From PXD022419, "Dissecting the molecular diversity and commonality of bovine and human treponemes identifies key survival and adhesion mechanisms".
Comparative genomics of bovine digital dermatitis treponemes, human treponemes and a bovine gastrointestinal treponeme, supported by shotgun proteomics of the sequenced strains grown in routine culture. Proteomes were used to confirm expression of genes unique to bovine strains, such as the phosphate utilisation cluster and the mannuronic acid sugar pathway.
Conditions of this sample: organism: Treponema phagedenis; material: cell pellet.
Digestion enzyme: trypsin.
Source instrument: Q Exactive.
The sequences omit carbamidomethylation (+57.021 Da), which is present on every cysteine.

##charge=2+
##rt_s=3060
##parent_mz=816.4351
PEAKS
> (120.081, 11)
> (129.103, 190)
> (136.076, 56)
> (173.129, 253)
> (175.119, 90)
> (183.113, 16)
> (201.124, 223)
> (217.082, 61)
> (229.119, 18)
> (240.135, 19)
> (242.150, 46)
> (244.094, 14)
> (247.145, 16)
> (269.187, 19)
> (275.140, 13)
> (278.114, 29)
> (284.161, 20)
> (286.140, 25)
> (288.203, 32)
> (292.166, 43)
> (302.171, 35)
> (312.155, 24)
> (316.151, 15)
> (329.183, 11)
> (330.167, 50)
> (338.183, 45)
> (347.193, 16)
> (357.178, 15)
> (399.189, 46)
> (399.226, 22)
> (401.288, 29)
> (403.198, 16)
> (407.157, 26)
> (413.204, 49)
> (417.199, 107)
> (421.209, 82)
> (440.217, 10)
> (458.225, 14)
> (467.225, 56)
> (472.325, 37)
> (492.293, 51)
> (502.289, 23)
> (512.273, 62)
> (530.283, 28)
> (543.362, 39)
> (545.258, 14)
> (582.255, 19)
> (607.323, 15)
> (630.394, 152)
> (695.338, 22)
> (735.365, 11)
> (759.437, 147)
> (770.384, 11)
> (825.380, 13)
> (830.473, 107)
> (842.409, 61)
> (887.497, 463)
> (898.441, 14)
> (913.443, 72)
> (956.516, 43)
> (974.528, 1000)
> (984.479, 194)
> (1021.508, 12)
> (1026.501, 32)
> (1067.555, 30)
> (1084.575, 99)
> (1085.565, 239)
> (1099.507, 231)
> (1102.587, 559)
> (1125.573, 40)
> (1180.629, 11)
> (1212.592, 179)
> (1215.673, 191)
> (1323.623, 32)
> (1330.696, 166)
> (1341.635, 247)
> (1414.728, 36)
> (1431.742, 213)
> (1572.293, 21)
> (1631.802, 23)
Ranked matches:
* TVTDLQSGAESAALLR (prob. 99%)
Mods: none | Chemical formula: C68H118N20O26 | Precursor mass error: +1.9 ppm | Explained intensity: 69% | Cleavages seen: 14 of 15 | Protein match: Ribokinase (rbsK, A0A0B7GQJ8) | Position in protein: 196-211
Labelled peaks: 175.119 -> y1 | 288.203 -> y2 | 401.288 -> y3 | 472.325 -> y4 | 543.362 -> y5 | 630.394 -> y6 | 759.437 -> y7 | 830.473 -> y8 | 887.497 -> y9 | 974.528 -> y10 | 1102.587 -> y11 | 1215.673 -> y12 | 1330.696 -> y13 | 1431.742 -> y14 | 201.124 -> b2 | 302.171 -> b3 | 417.199 -> b4 | 530.283 -> b5 | 956.516 -> y10-H2O | 1084.575 -> y11-H2O | 1085.565 -> y11-NH3 | 1414.728 -> y14-NH3 | 183.113 -> b2-H2O | 284.161 -> b3-H2O | 399.189 -> b4-H2O | 512.273 -> b5-H2O | 173.129 -> a2 | 502.289 -> a5 | 217.082 -> internal TD | 229.119 -> internal DL | 242.150 -> internal LQ | 312.155 -> internal TDL-H2O | 316.151 -> internal VTD | 329.183 -> internal LQS | 330.167 -> internal TDL | 357.178 -> internal DLQ | 458.225 -> internal TDLQ
Further peaks fit a co-eluting peptide: YKEIDAAFIDEYR [z=2] - 292.166 -> b2 | 338.183 -> y2 | 421.209 -> b3 | 467.225 -> y3 | 582.255 -> y4 | 695.338 -> y5 | 842.409 -> y6 | 913.443 -> y7 | 984.479 -> y8 | 1099.507 -> y9 | 1212.592 -> y10 | 1341.635 -> y11